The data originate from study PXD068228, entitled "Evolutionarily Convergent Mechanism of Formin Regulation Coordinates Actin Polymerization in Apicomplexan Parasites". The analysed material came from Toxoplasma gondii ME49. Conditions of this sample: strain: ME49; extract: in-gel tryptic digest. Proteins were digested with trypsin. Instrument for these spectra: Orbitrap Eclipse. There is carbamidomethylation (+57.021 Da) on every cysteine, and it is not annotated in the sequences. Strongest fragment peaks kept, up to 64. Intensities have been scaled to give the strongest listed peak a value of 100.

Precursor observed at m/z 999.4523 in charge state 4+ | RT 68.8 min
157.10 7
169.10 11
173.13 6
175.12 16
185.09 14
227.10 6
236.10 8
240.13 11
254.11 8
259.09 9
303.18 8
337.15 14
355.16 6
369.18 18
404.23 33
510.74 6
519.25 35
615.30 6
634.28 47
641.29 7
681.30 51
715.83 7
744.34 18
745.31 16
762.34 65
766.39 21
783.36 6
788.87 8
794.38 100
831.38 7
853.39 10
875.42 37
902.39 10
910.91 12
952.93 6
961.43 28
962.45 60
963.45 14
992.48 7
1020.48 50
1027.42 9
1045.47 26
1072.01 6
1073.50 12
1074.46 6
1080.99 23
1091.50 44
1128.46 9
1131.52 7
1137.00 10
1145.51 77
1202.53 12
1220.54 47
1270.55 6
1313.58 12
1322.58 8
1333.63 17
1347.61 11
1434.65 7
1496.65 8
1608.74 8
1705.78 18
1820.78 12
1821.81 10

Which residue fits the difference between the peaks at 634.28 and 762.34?
Measured gap 128.06 versus residue mass 128.06: a match to glutamine (Q).

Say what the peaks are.
175.12,y1 +R
303.18,y2 +Q
404.23,y3 +T
519.25,y4 +D
634.28,y5 +D
762.34,y6 +Q
875.42,y7 +L
962.45,y8 +S
1091.50,y9 +E
1220.54,y10 +E
1333.63,y11 +L
1608.74,y14 +SST
681.30,b5
794.38,b6 +I
1020.48,b8 +PE
510.74,b8^2
1347.61,b11 +PTE
788.87,b13^2 +TQ
1705.78,b14 +E
853.39,b14^2
1820.78,b15 +D
910.91,b15^2
961.43,b16^2 +T
641.29,b16^3
1045.47,b18^2 +PA
1080.99,b19^2 +A
1145.51,b20^2 +E
744.34,y6-18
745.31,y6-17
1074.46,y9-17
1202.53,y10-18
715.83,b12-18^2
902.39,b15-17^2
1137.00,b20-17^2
1322.58,b24-18^2
766.39,a6
992.48,a8
157.10,internal PS-28
169.10,internal PA
185.09,internal PS
227.10,internal PE
240.13,internal PAA
259.09,internal EE
369.18,internal PAAE
615.30,internal PSSTLE

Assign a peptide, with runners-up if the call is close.
1. REEHEIPEPTETQEDTPAAEPSSTLEESLQDDTQR: 99%

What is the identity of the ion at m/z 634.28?
m/z 634.28 corresponds to y5, i.e. the last 5 residues (DDTQR), charge 1+.

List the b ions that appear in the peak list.
b5, b6, b8, b11, b13, b14, b15, b16, b18, b19 and b20.